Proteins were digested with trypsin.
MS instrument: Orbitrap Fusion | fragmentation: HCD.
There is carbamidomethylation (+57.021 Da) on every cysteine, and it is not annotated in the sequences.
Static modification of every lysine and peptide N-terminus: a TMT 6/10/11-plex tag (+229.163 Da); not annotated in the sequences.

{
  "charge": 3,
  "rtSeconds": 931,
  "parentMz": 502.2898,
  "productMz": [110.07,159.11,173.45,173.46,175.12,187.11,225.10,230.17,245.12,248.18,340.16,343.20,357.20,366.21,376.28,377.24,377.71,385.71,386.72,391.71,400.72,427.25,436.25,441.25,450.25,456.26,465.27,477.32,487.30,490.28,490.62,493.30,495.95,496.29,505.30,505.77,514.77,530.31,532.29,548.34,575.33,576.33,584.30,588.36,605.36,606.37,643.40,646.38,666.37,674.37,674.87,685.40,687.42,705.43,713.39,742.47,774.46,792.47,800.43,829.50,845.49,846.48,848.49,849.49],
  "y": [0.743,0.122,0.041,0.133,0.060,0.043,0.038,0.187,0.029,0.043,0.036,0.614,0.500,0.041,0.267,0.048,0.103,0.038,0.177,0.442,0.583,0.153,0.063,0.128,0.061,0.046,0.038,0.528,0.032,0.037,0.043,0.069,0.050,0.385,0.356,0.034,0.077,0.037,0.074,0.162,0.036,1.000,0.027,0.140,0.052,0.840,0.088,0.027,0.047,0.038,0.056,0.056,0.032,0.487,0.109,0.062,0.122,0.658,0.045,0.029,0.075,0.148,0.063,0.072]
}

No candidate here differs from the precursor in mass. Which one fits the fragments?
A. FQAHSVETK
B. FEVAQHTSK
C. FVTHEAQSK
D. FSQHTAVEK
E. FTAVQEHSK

A, namely FQAHSVETK. How many b and y ions match? 15 for A, 2 for B, 2 for C, 2 for D and 2 for E.

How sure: very strong
Peak labels:
576.33,b3
606.37,y3
110.07,imm(H)
792.47,y5
400.72,b5^2+
477.32,y2
357.20,b4^2+
705.43,y4
391.71,b5-H2O^2+
496.29,precursor-H2O^3+
505.30,b2
376.28,y1
230.17,tag ion
548.34,a3
588.36,y3-H2O
441.25,b6-H2O^2+
159.11,int SV-CO
774.46,y5-H2O
713.39,b4
514.77,b7^2+
450.25,b6^2+
685.40,a4
377.24,b1
456.26,y6-H2O^2+
800.43,b5
187.11,int SV
225.10,int HS
465.27,y6^2+
505.77,b7-H2O^2+
687.42,y4-H2O